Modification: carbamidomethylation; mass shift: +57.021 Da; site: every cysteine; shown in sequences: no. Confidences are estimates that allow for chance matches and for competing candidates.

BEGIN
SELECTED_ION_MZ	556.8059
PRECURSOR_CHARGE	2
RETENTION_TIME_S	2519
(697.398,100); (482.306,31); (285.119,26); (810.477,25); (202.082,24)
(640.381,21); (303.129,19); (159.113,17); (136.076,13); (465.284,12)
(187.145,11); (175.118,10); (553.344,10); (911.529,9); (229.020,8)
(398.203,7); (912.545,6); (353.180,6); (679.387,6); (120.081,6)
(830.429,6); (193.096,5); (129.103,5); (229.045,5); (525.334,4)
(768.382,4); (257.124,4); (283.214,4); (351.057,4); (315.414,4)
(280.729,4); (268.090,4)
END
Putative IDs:
- SNTIGSAPPLR - 99%
Modified residues: none; Calculated mass: 1111.5986 Da; Mass error: -1.2 ppm; Share of listed intensity explained: 73%; Species: Homo sapiens; Measured neutral mass: 1111.597 Da; Order not fixed by the main ion series: S1-N2, P8-L10
Fragment ions: y1 at 175.118 | y4 at 482.306 | y5 at 553.344 | y6 at 640.381 | y7 at 697.398 | y8 at 810.477 | y9 at 911.529 | b2 at 202.082 | b3 at 303.129 | y4-17 at 465.284 | y7-18 at 679.387 | b3-18 at 285.119 | b4-18 at 398.203 | int SAPP at 353.180

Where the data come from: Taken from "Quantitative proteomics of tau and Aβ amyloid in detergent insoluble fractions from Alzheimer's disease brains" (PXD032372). Organism of origin: Homo sapiens. Experimental condition: material: frontal cortex; clinical group: Alzheimer's disease. Proteins were digested with trypsin. MS2 spectra: HCD, acquired on Orbitrap Eclipse.